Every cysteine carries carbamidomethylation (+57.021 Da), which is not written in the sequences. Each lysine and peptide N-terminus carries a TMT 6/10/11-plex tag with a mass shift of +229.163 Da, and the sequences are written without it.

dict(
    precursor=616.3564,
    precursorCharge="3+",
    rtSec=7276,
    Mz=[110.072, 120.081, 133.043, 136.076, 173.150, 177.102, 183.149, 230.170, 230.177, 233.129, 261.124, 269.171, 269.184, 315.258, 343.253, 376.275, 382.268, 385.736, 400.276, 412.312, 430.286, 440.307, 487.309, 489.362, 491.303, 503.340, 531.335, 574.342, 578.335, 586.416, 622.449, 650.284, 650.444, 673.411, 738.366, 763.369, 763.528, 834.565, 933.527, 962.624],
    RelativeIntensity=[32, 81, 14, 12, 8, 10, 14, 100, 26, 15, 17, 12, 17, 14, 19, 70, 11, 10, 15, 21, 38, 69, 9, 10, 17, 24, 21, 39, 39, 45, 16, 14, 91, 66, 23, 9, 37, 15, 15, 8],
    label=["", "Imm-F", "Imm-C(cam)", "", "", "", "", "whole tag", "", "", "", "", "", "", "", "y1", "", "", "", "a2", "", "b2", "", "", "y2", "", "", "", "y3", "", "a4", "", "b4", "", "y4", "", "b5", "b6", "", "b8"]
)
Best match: PIPILAAGFCSDK
ID confidence: 0.99
Chemical formula: C79[13C]8H141N17[15N]2O22S
Calculated monoisotopic mass: 1846.0428 Da
Precursor error: +2.5 ppm
Share of listed intensity explained: 53%
Bond coverage: 9 of 12
Precursor neutral mass: 1846.047 Da
Order taken from the database: P1-I2, P3-I4, A7-G8

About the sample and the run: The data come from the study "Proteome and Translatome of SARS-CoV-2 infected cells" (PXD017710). This one is from Homo sapiens. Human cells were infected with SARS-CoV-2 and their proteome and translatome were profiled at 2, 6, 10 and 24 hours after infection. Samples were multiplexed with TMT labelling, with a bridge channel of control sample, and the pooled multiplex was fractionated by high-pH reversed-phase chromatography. Recorded for this sample: run type: fraction series; material: cells; fraction: 7. Cleaved with trypsin. Spectra were recorded on Q Exactive HF using HCD fragmentation.